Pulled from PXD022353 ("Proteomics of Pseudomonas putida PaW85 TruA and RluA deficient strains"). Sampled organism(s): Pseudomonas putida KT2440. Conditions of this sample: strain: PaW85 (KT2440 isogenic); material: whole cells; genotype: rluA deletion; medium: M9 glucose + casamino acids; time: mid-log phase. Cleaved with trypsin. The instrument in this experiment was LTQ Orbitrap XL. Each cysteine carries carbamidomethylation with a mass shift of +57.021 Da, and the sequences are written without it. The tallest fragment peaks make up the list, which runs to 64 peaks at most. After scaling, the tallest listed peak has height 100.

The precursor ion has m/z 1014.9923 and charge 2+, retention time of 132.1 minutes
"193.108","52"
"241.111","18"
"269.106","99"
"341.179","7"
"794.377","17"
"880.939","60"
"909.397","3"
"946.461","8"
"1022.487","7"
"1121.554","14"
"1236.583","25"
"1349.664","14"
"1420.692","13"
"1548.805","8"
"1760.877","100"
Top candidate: HMPDKAIDVIDEAGAYQR
Probability correct: 99%
Elemental formula: C87H137N25O29S; Calculated mass: 2027.9735 Da; Precursor mass error: -1.7 ppm; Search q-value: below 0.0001; Source protein: ATP-dependent serine protease (clpA, Q88FS5); Neutral mass: 2027.970 Da; Order not fixed by the main ion series: P3-D4, E12-R18
Fragment matches: 241.111: a2, 269.106: b2, 341.179: internal PDK, 794.377: y7, 880.939: y16 2+, 909.397: y8, 946.461: y17 2+, 1022.487: y9, 1121.554: y10, 1236.583: y11, 1349.664: y12, 1420.692: y13, 1548.805: y14, 1760.877: y16